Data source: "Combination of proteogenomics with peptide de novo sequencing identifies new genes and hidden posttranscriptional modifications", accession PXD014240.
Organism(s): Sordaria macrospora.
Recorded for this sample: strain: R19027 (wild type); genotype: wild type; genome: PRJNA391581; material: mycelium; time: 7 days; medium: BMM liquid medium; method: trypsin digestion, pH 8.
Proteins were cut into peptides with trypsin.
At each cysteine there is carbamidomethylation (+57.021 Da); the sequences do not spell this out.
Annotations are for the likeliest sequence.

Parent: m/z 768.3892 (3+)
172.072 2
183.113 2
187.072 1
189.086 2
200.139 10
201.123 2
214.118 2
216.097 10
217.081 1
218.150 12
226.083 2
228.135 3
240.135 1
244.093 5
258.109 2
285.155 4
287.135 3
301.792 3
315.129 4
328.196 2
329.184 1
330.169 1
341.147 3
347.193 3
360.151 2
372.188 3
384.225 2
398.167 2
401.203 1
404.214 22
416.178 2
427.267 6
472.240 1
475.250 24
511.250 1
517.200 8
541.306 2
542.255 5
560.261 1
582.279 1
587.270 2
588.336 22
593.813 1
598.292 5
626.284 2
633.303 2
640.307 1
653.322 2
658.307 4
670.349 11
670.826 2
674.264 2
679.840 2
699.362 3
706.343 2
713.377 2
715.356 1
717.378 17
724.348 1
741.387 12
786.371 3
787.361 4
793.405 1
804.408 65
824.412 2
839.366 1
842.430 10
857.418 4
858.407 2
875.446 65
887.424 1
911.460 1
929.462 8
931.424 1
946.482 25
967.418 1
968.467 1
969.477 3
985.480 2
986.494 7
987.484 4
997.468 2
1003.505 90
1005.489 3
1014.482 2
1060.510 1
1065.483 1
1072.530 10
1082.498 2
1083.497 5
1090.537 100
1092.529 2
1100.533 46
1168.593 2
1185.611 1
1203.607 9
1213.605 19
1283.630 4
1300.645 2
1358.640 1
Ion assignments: 218.15 y2, 347.19 y3, 404.21 y4, 475.25 y5, 588.34 y6, 717.38 y7, 804.41 y8, 875.45 y9, 946.48 y10, 1003.51 y11, 1090.54 y12, 1203.61 y13, 200.14 b2, 328.20 b4, 427.27 b5, 541.31 b6, 670.35 b7, 741.39 b8, 842.43 b9, 929.46 b10, 986.49 b11, 1100.53 b12, 1213.61 b13, 1300.65 b14, 858.41 b19^2, 201.12 y2-NH3, 329.18 y3-H2O, 330.17 y3-NH3, 699.36 y7-H2O, 985.48 y11-H2O, 1072.53 y12-H2O, 1185.61 y13-H2O, 183.11 b2-NH3, 240.14 b3-NH3, 653.32 b7-NH3, 911.46 b10-H2O, 968.47 b11-H2O, 1083.50 b12-NH3, 542.26 b12-NH3^2, 1283.63 b14-NH3, 670.83 b15-NH3^2, 706.34 b16-NH3^2, 172.07 GN internal, 187.07 GE internal, 189.09 TS internal, 214.12 VN internal, 216.10 SGA internal, 217.08 SE internal, 226.08 NE-H2O internal, 228.14 NL internal, 244.09 NE internal, 258.11 AGE internal, 285.16 AVN internal, 287.14 SGAA internal, 315.13 NEA internal, 360.15 TSGN internal, 372.19 SGNL internal, 401.20 ASEL internal, 416.18 NEAT internal
Candidate peptides:
  AKGAVNEATSGNLSGAASELAGEAK | very high, 99%
Modified residues: none
Bond coverage: 21 of 24
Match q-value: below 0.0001
Protein's organism: Sordaria macrospora
Measured neutral mass: 2302.146 Da